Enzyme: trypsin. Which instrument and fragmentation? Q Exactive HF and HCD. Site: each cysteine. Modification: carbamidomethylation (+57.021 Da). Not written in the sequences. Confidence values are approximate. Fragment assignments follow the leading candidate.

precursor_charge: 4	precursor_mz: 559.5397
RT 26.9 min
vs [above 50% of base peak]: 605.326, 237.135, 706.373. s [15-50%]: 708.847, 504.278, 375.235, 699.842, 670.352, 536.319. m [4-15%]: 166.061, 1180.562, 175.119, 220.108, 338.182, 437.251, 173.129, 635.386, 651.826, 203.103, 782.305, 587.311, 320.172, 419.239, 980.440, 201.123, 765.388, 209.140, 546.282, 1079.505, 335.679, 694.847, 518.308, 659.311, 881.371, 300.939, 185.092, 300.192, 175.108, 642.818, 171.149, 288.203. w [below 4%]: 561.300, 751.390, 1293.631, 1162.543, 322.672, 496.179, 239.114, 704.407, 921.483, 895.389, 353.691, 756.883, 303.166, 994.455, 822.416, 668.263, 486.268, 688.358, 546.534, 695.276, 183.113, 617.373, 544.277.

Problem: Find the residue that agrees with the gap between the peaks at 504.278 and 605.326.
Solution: It works out to 101.048, which fits threonine (T) (residue mass 101.048).

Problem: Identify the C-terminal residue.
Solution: The residue is arginine (R).

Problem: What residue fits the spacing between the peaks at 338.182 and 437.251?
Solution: A difference of 99.069 is observed; it matches valine (V), residue mass 99.068.

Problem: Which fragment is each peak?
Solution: {"y1": 175.119, "y2": 288.203, "y3": 375.235, "y4": 504.278, "y5": 605.326, "y5++": 303.166, "y6": 706.373, "y6++": 353.691, "b2": 237.135, "b3": 338.182, "b4": 437.251, "b5": 536.319, "b6": 635.386, "b12++": 651.826, "b13++": 708.847, "b14++": 765.388, "b15+++": 544.277, "y4-H2O": 486.268, "y6-H2O": 688.358, "b3-H2O": 320.172, "b4-H2O": 419.239, "b5-H2O": 518.308, "b6-H2O": 617.373, "b7-H2O": 704.407, "b12-H2O++": 642.818, "b13-H2O++": 699.842, "b14-NH3++": 756.883, "a2": 209.140, "internal TV-CO": 173.129, "internal TT-CO": 175.108, "internal TV-H2O": 183.113, "internal TT-H2O": 185.092, "internal TV": 201.123, "internal TT": 203.103, "internal HT": 239.114, "internal TVV": 300.192, "internal HDEN": 496.179}

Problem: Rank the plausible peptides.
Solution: VHTVVVSAQHDENITTESLR, 99%

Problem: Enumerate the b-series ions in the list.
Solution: b2, b3, b4, b5, b6, b12, b13, b14 and b15.

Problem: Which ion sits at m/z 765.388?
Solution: m/z 765.388: b14++, the first 14 residues (VHTVVVSAQHDENI), charge 2+.

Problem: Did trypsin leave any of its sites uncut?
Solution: Missed sites: 0.